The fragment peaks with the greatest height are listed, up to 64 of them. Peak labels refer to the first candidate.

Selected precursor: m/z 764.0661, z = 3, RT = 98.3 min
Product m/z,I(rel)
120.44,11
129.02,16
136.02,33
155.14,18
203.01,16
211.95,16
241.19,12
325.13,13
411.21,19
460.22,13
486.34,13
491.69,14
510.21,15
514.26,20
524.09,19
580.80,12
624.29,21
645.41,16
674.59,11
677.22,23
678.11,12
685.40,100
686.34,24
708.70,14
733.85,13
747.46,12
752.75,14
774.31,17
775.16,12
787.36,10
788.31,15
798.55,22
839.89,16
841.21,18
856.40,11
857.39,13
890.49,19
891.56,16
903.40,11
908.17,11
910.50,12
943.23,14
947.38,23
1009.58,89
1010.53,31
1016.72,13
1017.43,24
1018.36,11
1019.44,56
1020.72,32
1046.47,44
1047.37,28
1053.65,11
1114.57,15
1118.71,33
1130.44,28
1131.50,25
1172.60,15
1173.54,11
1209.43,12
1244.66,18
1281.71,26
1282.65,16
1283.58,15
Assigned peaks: 136.02 [imm(Y)], 510.21 [b9^2+], 685.40 [y6], 686.34 [y6 M+1], 798.55 [y7], 890.49 [b8], 1009.58 [y9], 1010.53 [y9 M+1], 1019.44 [b9], 1118.71 [b10], 1172.60 [y10], 1173.54 [y10 M+1], 1281.71 [b11], 1282.65 [b11 M+1]
ID: RLLSSGFEEVYPNLPADVQR
Estimated confidence: good
Alternative assignments: -
PTMs: none
Formula: C102H160N28O32
Matched intensity: 37%
Bond coverage: 6 of 19
Order not fixed by the main ion series: R1-E8, P12-N13, P15-R20

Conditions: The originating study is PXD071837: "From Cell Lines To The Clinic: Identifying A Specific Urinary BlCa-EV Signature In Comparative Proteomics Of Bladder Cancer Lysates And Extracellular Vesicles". The sample is from Homo sapiens. The protease here was trypsin. Fragmentation by HCD; spectra measured on Orbitrap Eclipse. Low-resolution MS/MS; allow 0.5 m/z on fragment masses.